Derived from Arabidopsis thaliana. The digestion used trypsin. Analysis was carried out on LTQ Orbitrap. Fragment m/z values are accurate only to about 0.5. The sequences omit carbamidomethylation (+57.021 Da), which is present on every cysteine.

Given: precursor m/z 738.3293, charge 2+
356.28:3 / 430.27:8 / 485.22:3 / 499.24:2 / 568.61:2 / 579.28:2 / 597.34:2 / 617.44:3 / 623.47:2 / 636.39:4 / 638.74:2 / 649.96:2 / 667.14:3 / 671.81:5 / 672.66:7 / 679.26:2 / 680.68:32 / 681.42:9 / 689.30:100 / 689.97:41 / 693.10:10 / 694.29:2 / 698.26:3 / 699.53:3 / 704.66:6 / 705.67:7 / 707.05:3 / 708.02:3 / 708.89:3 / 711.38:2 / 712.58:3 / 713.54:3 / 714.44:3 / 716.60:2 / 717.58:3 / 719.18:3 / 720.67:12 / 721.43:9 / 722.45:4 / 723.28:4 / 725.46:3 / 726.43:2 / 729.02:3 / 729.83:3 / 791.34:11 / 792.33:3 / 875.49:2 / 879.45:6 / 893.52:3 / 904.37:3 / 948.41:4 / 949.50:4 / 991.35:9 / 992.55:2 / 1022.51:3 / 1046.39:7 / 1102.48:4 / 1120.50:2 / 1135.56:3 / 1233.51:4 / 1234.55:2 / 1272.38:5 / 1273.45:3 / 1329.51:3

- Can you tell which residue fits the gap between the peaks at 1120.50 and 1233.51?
  The residue matching the gap of 113.01 is leucine or isoleucine (L/I), residue mass 113.08.

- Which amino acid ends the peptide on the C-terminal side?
  K (lysine).

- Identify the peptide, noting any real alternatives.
  NQLESIGHS(ph)PEGK (secure, 99%)

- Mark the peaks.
  689.30,precursor-H3PO4²⁺
791.34,y7
693.10,y7-H3PO4
681.42,y12²⁺
991.35,y9
430.27,y4
1046.39,b9
879.45,b8
1272.38,b11
1102.48,y10-H2O
948.41,b9-H3PO4
1233.51,y11
636.39,y6-H3PO4
792.33,y7+i
893.52,y9-H3PO4
1135.56,y11-H3PO4
1273.45,b11+i
485.22,b4
1022.51,y10-H3PO4
904.37,y8
1329.51,b12
356.28,b3
499.24,y5-H3PO4
694.29,y7-H3PO4+i
1234.55,y11+i
597.34,y5
579.28,y5-H2O
1120.50,y10

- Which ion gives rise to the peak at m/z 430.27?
  What appears at m/z 430.27 is y4, namely the last 4 residues (PEGK), charge 1+.

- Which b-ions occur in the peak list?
  b3, b4, b8, b9, b11 and b12.

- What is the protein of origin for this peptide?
  Prolamin-like domain-containing protein (AN1_LOCUS24443, A0A654G7U9), residues 203 to 215 (shared; other genes: 5).